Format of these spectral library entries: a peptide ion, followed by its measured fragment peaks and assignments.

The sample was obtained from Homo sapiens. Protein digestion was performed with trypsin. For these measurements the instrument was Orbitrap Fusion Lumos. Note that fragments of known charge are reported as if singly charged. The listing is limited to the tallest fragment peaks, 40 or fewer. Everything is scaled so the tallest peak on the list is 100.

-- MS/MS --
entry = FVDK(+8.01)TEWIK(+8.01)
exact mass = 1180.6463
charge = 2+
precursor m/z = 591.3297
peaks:
110.071  3.1
120.081  8.2 imm F
137.103  3.3
137.116  4.8 y1-H2O
155.127  7.2 y1
201.123  7.4
216.098  1.6
219.149  15.7 a2
229.118  2.0
247.144  3.9 b2
268.211  1.8 y2
454.292  2.1 y3
638.372  4.6
668.316  1.7
684.382  6.7 y5
688.865  1.7
728.372  1.9 b6
737.440  3.6
779.465  1.9
781.399  2.8
820.491  4.2 y6
841.476  4.3
843.464  2.9
851.483  4.2
914.450  6.3 b7
916.523  2.9
934.519  1.9
935.517  36.4 y7
952.527  2.3
953.534  2.4
970.520  2.6
980.525  7.6
1027.533  4.3 b8
1034.586  8.4 y8
1067.574  11.5
1077.554  1.6
1116.644  2.6
1163.637  4.1
1181.653  100.0 precursor
1416.707  2.4
Confidence: 99%

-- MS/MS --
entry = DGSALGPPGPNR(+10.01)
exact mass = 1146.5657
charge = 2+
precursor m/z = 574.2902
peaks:
129.102  3.9
137.117  2.7
185.128  3.9 y1
198.088  2.6
215.139  5.5
234.146  3.2
242.077  8.4 b3-H2O
243.134  5.3
254.150  3.2
258.109  2.8
260.088  5.7 b3
282.144  4.6 y2-NH3
300.155  2.3
313.114  19.1 b4-H2O
331.125  12.0 b4
338.183  4.9
370.136  2.3
381.177  2.5
398.204  2.7
411.189  4.8
416.214  4.1 a5
426.199  3.6 b5-H2O
436.728  2.6
444.210  4.4 b5
453.245  3.1 y4
483.220  5.1 b6-H2O
501.231  3.0 b6
550.298  7.5 y5
647.351  65.4 y6
685.351  9.5
703.371  3.0
704.372  100.0 y7
817.457  30.2 y8
888.490  2.5 y9
906.480  5.5
1129.548  5.8
1146.552  35.2
1525.708  7.9
1654.752  8.5
1751.802  18.5
Confidence: 99%

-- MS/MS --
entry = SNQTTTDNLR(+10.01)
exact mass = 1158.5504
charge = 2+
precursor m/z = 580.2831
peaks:
129.102  3.7
136.076  3.6
148.016  3.2
148.023  3.4
148.037  11.0
148.043  3.9
148.049  5.0
202.082  6.6 b2
218.150  2.9
249.160  5.4
270.154  8.1
277.155  4.7
300.059  4.1
330.141  2.6 b3
348.192  2.9
355.070  3.3
356.070  6.7
357.069  8.3
358.068  9.6
412.254  3.0 y3
431.189  2.4 b4
527.281  5.7 y4
554.253  3.6
562.769  3.2
563.258  2.5
571.278  3.0 precursor-H2O²⁺
628.329  10.8 y5
688.367  2.8
712.339  8.2
729.377  23.1 y6
811.407  3.6
830.425  33.4 y7
882.444  13.3
940.472  13.1 y8-H2O
958.483  11.1 y8
1045.508  6.3
1066.472  3.6
1142.531  2.3
1159.624  100.0
1446.865  8.1
Confidence: 99%

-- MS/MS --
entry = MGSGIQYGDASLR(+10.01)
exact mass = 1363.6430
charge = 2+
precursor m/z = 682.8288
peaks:
120.081  6.1
129.102  4.8
136.076  5.4 imm Y
147.113  4.6
167.093  4.9
185.127  6.7 y1
189.069  5.2 b2
221.128  8.6
231.113  7.9
249.124  7.2
276.101  4.6 b3
287.171  4.5
315.112  4.7 b4-H2O
333.123  9.0 b4
418.212  24.5 a5
428.197  4.4 b5-H2O
444.282  10.3
446.208  8.1 b5
456.281  16.3 y4
545.330  5.4
571.308  5.0 y5
628.329  47.2 y6
649.320  5.5
673.829  6.8 precursor-H2O²⁺
774.436  8.4
791.393  77.9 y7
901.444  6.3 y8-H2O
902.425  12.8 y8-NH3
919.451  100.0 y8
1017.522  23.0
1032.535  11.1 y9
1089.559  19.7 y10
1116.591  16.6
1119.432  21.1
1120.580  10.6
1165.556  7.8
1176.584  7.9 y11
1233.611  16.7 y12
1363.655  24.3
1363.770  17.2
Confidence: 99%